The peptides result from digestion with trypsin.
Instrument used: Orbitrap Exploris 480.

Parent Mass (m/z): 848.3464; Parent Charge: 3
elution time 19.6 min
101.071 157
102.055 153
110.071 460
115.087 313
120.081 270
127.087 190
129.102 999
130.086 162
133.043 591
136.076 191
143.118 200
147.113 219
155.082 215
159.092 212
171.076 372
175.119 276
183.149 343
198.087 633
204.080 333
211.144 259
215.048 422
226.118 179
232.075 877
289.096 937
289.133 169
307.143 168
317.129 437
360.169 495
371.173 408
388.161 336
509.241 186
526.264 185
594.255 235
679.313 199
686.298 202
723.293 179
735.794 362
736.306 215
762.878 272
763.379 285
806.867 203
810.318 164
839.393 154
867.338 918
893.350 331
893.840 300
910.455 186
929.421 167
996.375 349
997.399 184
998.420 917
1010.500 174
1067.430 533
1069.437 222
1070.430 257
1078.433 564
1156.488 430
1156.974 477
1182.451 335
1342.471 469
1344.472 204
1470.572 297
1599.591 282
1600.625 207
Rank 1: AC[Carbamidomethyl]GVC[Carbamidomethyl]PLWEKC[Carbamidomethyl]DAEGSEC[Carbamidomethyl]VC[Carbamidomethyl]R (99%)
Theoretical neutral mass: 2542.0168 Da
Matched intensity: 58%
Bond coverage: 16 of 20
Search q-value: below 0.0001
Neutral mass: 2542.017 Da
Order taken from the database: A1-C2, P6-L7, C18-C20
Ion assignments: 289.096 b3, 867.338 y7, 998.420 y16^2, 232.075 b2, 133.043 immonium C(cam), 1078.433 y17^2, 1067.430 y9, 360.169 a4, 1342.471 y11, 317.129 internal C[Carbamidomethyl]GV, 1156.488 y19^2, 371.173 internal C[Carbamidomethyl]PL, 735.794 y12^2, 996.375 y8, 183.149 internal PL-28, 388.161 b4, 1182.451 y10, 204.080 a2, 893.350 y14^2, 1470.572 y12, 1599.591 y13, 175.119 y1, 211.144 internal PL, 594.255 y4, 1069.437 y17-18^2, 159.092 immonium W, 526.264 internal PLWE, 723.293 y5, 289.133 internal KC[Carbamidomethyl], 810.318 y6, 102.055 immonium E